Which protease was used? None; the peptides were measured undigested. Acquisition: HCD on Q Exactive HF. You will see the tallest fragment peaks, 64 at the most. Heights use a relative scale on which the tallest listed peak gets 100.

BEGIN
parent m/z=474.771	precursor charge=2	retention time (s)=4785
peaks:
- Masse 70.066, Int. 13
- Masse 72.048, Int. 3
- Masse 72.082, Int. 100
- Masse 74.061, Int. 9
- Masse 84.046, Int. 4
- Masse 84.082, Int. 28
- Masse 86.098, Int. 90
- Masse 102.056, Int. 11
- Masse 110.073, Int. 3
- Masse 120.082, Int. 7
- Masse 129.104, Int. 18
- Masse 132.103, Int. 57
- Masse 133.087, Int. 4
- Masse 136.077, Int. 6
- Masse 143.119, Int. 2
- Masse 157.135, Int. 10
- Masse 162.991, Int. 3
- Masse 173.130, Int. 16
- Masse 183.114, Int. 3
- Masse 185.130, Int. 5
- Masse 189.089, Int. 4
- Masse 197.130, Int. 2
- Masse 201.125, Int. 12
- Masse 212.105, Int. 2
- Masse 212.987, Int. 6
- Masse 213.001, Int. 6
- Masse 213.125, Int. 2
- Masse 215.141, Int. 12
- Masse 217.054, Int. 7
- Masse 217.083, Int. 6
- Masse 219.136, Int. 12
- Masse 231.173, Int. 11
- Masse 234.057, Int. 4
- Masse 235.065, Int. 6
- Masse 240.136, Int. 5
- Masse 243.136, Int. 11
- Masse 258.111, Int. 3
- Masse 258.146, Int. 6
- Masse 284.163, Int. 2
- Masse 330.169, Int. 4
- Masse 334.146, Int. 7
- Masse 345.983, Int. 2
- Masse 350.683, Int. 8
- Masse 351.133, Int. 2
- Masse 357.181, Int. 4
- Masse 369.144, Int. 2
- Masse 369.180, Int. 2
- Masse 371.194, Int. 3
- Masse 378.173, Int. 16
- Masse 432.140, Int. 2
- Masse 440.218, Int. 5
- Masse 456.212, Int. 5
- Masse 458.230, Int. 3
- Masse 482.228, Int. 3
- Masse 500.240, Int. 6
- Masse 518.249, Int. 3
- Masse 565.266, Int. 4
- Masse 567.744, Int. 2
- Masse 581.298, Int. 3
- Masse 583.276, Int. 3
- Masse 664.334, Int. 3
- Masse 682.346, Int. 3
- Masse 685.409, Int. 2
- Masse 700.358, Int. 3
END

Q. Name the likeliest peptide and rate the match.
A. LESSTVTVL 0.99

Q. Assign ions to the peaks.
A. 72.082 = immonium V; 74.061 = immonium T; 84.046 = immonium E-H2O; 86.098 = immonium L/I; 102.056 = immonium E; 132.103 = y1; 173.130 = int TV-CO; 183.114 = int TV-H2O; 189.089 = int ST; 201.125 = int TV; 215.141 = a2; 217.083 = int ES; 231.173 = y2; 243.136 = b2; 330.169 = b3; 500.240 = b5-H2O; 518.249 = b5; 700.358 = b7-H2O

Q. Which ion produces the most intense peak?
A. At m/z 72.082: immonium V, corresponding to the immonium ion of valine.

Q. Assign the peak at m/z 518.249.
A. The ion at m/z 518.249 is b5, corresponding to the first 5 residues (LESST), charge 1+.

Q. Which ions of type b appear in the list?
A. b2, b3 and b5.